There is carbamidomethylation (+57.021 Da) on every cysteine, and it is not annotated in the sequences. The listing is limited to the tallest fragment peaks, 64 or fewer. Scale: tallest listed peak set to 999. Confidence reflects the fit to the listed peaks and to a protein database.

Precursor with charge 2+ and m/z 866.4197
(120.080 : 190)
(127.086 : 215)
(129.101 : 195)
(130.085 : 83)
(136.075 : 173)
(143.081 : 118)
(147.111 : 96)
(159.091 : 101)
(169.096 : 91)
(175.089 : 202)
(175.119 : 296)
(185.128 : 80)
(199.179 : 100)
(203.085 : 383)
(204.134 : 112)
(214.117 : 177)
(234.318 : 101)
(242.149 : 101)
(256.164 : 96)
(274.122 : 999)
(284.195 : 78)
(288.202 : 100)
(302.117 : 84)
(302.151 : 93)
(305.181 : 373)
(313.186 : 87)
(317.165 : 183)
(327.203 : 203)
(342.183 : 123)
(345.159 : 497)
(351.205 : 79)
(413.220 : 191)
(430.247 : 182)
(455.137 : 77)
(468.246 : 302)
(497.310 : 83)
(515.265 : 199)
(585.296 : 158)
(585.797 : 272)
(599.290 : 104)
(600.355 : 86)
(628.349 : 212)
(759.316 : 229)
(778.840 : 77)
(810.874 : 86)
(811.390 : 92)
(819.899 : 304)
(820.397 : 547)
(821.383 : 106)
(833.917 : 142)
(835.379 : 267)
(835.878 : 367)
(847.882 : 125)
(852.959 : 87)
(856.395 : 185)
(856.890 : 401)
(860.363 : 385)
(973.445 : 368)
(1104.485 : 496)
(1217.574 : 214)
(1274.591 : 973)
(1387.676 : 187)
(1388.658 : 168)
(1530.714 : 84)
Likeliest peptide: AMAALGLMLTCMYTGK, 99%
Modified residues: only the fixed ones
Molecular formula: C74H126N18O21S4
Mass error: +1.2 ppm
Source protein: Huntingtin (HTT, P42858)
Position in protein: 2915-2930
Measured neutral mass: 1730.825 Da
Order taken from the database: A1-M2
Fragment assignments: 129.101 [y1-H2O], 130.085 [y1-NH3], 136.075 [immonium Y], 143.081 [internal AA], 147.111 [y1], 175.089 [a2], 185.128 [internal AL], 203.085 [b2], 204.134 [y2], 242.149 [internal ALG], 256.164 [internal AAL], 274.122 [b3], 284.195 [internal LGL], 302.151 [internal GLM], 305.181 [y3], 313.186 [internal AALG], 317.165 [a4], 345.159 [b4], 455.137 [internal CMY], 468.246 [y4], 515.265 [b6], 599.290 [y5], 600.355 [a7], 628.349 [b7], 759.316 [y6], 860.363 [y7], 973.445 [y8], 1104.485 [y9], 1217.574 [y10], 1274.591 [y11], 1387.676 [y12], 1388.658 [y12 M+1]

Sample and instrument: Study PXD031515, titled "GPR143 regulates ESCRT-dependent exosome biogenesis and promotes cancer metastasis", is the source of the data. Source organism: Homo sapiens. Spectrometer: Q Exactive.